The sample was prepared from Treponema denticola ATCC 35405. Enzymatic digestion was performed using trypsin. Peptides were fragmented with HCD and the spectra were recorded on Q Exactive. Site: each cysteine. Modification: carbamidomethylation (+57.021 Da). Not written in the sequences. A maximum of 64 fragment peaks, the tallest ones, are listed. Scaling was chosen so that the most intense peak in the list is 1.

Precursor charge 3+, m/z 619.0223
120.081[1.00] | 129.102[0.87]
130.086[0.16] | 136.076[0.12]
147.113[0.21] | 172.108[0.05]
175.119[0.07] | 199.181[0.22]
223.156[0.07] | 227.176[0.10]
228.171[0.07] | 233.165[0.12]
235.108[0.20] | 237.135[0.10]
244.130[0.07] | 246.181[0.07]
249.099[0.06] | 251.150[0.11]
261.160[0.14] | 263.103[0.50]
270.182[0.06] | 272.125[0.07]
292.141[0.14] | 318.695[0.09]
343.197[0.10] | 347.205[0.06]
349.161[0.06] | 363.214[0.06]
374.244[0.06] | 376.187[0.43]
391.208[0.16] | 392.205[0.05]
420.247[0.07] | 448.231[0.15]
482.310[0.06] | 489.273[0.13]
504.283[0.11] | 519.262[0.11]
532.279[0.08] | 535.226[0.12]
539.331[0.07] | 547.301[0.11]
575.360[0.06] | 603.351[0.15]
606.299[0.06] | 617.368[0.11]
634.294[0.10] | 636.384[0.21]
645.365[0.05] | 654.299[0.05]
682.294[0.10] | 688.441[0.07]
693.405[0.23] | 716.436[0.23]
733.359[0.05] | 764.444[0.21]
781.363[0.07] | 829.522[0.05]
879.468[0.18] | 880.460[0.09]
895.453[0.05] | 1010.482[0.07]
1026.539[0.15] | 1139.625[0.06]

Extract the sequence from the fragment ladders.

Precursor m/z 619.0223, charge 3+, neutral mass 1854.045 Da.

y series, read from the C-terminus, beginning at water plus a proton (19.018):
y1 147.113: +128.095 = K
y2 246.181: +99.068 = V
y4 482.310: +236.129 = possibly H + V
y5 539.331: +57.021 = G
y6 636.384: +97.053 = P
y7 693.405: +57.021 = G
y8 764.444: +71.039 = A
y9 879.468: +115.024 = D
y10 1026.539: +147.071 = F
y11 1139.625: +113.086 = L/I
What remains between the final y ion and the whole peptide (MH+)? 715.43 = a gap that this step does not resolve

With a proton (1.007) as the starting point, the b ladder from the N-terminus reads:
b2 228.171: +227.164 = possibly K + V
b3 343.197: +115.026 = D
b5 603.351: +260.154 = possibly F + L/I
b6 716.436: +113.085 = L/I
b7 829.522: +113.086 = L/I

Result: (227.164 Da)D(260.154 Da)LLFDAGPG(236.129 Da)VK, incomplete where a mass is shown. Read L as L or I.

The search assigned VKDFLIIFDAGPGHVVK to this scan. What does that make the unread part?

227.164: VK, 227.163 by calculation
260.154: FL, 260.152 by calculation
236.129: HV, 236.127 by calculation
The peptide's calculated mass is 1854.040 Da.

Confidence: 0.99
Ion assignments:
m/z 147.113: y1
m/z 246.181: y2
m/z 482.310: y4
m/z 539.331: y5
m/z 636.384: y6
m/z 318.695: y6^2
m/z 693.405: y7
m/z 347.205: y7^2
m/z 764.444: y8
m/z 879.468: y9
m/z 1026.539: y10
m/z 1139.625: y11
m/z 228.171: b2
m/z 343.197: b3
m/z 603.351: b5
m/z 716.436: b6
m/z 829.522: b7
m/z 129.102: y1-H2O
m/z 130.086: y1-NH3
m/z 575.360: a5
m/z 688.441: a6
m/z 292.141: PGH internal
m/z 349.161: GPGH internal
m/z 374.244: FLI internal
m/z 376.187: DFL internal
m/z 391.208: PGHV internal
m/z 489.273: DFLI internal
m/z 504.283: KDFL internal
m/z 120.081: immonium F